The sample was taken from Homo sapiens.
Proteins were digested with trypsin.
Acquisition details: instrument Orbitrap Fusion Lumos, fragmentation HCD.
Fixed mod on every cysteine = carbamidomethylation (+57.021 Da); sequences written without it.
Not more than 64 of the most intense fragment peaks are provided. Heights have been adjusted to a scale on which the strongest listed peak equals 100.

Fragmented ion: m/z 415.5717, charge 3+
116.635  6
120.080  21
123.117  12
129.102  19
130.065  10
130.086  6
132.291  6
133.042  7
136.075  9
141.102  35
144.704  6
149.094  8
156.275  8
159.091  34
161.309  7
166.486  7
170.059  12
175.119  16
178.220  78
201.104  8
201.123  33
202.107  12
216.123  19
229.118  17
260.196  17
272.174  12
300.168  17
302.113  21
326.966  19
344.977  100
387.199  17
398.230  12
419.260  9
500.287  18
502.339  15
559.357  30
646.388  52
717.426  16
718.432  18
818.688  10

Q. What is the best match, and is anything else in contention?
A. IWDLASGK[+114.0429]LK
Estimated confidence: secure

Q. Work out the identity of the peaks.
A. 260.196: y2 | 502.339: y3 | 559.357: y4 | 646.388: y5 | 717.426: y6 | 300.168: b2 | 129.102: y1-18 | 130.086: y1-17 | 272.174: a2 | 387.199: a3 | 159.091: immonium W

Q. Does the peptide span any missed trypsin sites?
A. It has none.